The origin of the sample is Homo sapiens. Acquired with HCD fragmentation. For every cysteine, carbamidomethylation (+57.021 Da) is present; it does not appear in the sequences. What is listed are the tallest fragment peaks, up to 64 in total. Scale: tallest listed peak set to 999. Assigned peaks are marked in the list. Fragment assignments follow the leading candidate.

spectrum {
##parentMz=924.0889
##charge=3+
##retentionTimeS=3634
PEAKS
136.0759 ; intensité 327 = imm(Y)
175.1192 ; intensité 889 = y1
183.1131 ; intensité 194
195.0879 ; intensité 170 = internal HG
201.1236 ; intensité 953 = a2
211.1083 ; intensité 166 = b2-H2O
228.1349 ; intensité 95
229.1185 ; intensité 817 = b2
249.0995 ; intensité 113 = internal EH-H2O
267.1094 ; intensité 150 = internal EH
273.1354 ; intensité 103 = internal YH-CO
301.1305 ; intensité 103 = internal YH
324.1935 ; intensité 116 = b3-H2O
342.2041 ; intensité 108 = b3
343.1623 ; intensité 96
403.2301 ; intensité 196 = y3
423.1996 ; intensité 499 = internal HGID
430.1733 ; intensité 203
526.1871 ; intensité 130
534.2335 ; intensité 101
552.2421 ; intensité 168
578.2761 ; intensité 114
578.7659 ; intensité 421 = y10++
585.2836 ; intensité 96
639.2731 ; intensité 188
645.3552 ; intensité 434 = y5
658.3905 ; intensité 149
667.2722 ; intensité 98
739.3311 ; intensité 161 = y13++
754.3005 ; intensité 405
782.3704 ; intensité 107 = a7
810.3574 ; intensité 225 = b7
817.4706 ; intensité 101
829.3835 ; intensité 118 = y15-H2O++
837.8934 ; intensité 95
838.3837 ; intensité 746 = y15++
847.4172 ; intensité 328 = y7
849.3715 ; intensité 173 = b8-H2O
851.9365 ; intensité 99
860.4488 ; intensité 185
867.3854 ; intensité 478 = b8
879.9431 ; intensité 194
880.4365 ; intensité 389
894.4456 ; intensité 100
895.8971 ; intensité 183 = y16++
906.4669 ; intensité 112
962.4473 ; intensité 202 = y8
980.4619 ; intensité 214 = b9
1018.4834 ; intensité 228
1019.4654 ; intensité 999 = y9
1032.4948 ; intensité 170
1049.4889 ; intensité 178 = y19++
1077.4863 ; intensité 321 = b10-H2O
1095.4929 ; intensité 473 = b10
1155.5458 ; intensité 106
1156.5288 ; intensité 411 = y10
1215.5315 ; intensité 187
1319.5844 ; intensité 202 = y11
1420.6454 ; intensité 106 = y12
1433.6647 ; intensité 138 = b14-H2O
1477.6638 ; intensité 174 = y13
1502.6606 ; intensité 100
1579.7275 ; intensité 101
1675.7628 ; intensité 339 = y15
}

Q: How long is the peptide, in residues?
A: A total of 25 residues.

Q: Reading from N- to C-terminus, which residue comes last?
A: That is arginine (R).

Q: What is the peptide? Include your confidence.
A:
1. EVISDEHGIDPTGTYHGDSDLQ(deam)LDR 0.99

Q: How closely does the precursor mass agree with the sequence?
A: m/z calculated: 924.0861. Resulting error: +3.0 ppm.

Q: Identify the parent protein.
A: Tubulin beta chain (TUBB, P07437), residues 22 to 46.

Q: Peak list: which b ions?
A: b2, b3, b7, b8, b9 and b10.